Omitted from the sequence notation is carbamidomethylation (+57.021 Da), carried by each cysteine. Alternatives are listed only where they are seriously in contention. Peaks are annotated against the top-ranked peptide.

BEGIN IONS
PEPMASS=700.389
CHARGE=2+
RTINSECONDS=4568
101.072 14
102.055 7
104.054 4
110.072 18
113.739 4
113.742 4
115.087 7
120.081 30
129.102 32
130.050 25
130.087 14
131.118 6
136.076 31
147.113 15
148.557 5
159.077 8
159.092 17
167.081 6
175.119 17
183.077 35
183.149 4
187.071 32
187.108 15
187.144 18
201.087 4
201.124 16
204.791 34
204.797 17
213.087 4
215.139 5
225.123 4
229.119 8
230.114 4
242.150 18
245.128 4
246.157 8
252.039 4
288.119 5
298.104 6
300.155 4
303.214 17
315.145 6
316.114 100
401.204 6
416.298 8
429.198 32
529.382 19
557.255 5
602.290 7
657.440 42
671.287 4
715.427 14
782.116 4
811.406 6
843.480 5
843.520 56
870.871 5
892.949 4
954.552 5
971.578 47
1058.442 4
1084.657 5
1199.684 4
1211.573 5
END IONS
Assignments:
immonium Q	101.072
a1	102.055
y1-H2O	129.102
b1	130.050
y1-NH3	130.087
y1	147.113
internal AD-CO	159.077
immonium W	159.092
b2-H2O	183.077
internal AD	187.071
b2	201.087
internal DL-CO	201.124
internal DL	229.119
internal LQ	242.150
a3	288.119
b3-H2O	298.104
internal ADL	300.155
y2	303.214
internal QW	315.145
b3	316.114
a4	401.204
y3	416.298
b4	429.198
y4	529.382
b5	557.255
y5	657.440
y6	843.520
y7-NH3	954.552
y7	971.578
y8	1084.657
y9	1199.684
Match: [Acetyl]-SADLQWQILRK
Reliability: near certain, 99%
Mods: acetylation on the N-terminus | Formula: C63H102N18O18 | Matched intensity: 66% | Backbone bonds with an ion: 10 of 10 | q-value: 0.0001 | Residues whose order the peaks leave open: none

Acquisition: The protease here was trypsin. The instrument used was Q Exactive.